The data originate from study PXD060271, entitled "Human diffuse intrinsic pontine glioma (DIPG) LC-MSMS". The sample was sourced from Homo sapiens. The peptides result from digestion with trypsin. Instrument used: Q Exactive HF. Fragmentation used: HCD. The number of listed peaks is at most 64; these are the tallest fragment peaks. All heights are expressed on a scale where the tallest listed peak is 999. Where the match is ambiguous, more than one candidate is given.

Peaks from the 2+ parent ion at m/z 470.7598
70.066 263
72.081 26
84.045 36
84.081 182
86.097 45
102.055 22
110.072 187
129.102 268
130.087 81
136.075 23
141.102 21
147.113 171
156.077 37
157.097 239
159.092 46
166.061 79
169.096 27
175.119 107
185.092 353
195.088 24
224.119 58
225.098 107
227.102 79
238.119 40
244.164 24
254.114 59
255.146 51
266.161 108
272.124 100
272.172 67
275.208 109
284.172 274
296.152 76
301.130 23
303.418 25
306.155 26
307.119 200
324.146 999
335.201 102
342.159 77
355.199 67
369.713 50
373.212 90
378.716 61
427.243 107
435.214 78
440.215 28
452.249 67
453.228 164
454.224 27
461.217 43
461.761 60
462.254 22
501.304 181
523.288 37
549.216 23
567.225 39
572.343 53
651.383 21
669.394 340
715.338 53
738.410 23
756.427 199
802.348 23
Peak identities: 147.113 = y1, 275.208 = y2, 501.304 = y4, 572.343 = y5, 669.394 = y6, 335.201 = y6++, 756.427 = y7, 378.716 = y7++, 427.243 = y8++, 185.092 = b2, 272.124 = b3, 440.215 = b5, 129.102 = y1-H2O, 130.087 = y1-NH3, 651.383 = y6-H2O, 738.410 = y7-H2O, 369.713 = y7-H2O++, 254.114 = b3-H2O, 157.097 = a2, 355.199 = internal PEK, 523.288 = internal PAPEK, 70.066 = immonium P, 84.045 = immonium E-H2O, 84.081 = immonium K-NH3, 102.055 = immonium E
Best match: SPSPAPEKK
Posterior probability: 99%
Modified residues: none | Calculated monoisotopic mass: 939.5025 Da | Share of listed intensity explained: 47% | Cleavages seen: 7 of 8 | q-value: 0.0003 | Source protein: Serine/arginine repetitive matrix protein 1 (SRRM1, Q8IYB3) | Protein positions: 209-217 | Protein's organism: Homo sapiens | Order not shown by the fragments: P6-E7